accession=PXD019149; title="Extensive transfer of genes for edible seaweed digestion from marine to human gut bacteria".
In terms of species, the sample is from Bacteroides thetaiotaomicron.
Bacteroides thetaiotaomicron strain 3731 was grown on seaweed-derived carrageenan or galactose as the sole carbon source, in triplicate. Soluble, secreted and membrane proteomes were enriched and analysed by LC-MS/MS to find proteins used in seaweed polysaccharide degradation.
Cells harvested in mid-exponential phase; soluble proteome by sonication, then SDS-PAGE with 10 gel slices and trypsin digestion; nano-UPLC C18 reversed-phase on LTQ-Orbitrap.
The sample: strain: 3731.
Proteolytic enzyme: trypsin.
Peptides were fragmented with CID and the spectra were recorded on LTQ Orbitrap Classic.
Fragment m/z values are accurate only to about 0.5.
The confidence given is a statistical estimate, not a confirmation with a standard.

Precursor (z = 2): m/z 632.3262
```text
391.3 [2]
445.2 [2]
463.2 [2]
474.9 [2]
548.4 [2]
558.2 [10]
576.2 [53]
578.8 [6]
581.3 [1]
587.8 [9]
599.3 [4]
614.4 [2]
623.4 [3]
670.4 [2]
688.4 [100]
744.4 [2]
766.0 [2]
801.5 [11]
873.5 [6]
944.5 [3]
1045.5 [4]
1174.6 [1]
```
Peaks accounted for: 688.4 y7; 801.5 y8 +I; 463.2 b4; 576.2 b5 +I; 744.4 b7 +PA; 873.5 b8 +E; 944.5 b9 +A; 1045.5 b10 +T; 1174.6 b11 +E; 670.4 y7-H2O; 558.2 b5-H2O; 623.4 parent-H2O 2+
What it could be: {"YVSIIPAEATEA": 0.99}
PTMs: none | Theoretical neutral mass: 1262.6394 Da | Matched intensity: 86% | Bonds covered: 7 of 11 | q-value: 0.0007 | Source protein: Large ribosomal subunit protein bL27 (rpmA, Q89ZR3) | Location: 78-89 | Protein's organism: Bacteroides thetaiotaomicron | Measured neutral mass: 1262.638 Da